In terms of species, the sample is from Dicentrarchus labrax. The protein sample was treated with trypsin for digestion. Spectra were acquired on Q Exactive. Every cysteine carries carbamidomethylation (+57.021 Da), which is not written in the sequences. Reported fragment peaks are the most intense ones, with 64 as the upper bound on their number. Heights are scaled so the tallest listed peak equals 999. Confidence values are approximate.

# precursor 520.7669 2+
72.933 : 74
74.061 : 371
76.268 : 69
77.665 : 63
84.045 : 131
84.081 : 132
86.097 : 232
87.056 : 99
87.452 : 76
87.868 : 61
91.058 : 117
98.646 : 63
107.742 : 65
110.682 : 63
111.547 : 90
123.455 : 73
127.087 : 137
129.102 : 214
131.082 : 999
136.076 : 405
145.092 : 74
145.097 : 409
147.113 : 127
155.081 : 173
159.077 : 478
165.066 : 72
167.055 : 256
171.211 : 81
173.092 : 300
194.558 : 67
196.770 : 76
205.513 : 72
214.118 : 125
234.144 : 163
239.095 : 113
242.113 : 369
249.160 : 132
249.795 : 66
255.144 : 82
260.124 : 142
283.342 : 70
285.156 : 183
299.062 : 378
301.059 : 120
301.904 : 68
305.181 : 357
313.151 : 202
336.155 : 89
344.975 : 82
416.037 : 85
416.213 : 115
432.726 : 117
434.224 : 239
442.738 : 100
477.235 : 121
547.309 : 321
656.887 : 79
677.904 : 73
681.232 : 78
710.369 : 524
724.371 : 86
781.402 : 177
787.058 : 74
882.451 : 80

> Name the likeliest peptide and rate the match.
SATAYIEASK, 99%

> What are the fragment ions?
74.061 -> imm T | 84.045 -> imm E-H2O | 84.081 -> imm K-NH3 | 86.097 -> imm L/I | 129.102 -> y1-H2O | 131.082 -> a2 | 136.076 -> imm Y | 145.097 -> int. AT-CO | 147.113 -> y1 | 155.081 -> int. AT-H2O | 159.077 -> b2 | 173.092 -> int. AT | 234.144 -> y2 | 242.113 -> b3-H2O | 260.124 -> b3 | 305.181 -> y3 | 313.151 -> b4-H2O | 336.155 -> int. TAY | 416.213 -> y4-H2O | 432.726 -> y8-H2O(2+) | 434.224 -> y4 | 477.235 -> int. AYIE | 547.309 -> y5 | 710.369 -> y6 | 781.402 -> y7 | 882.451 -> y8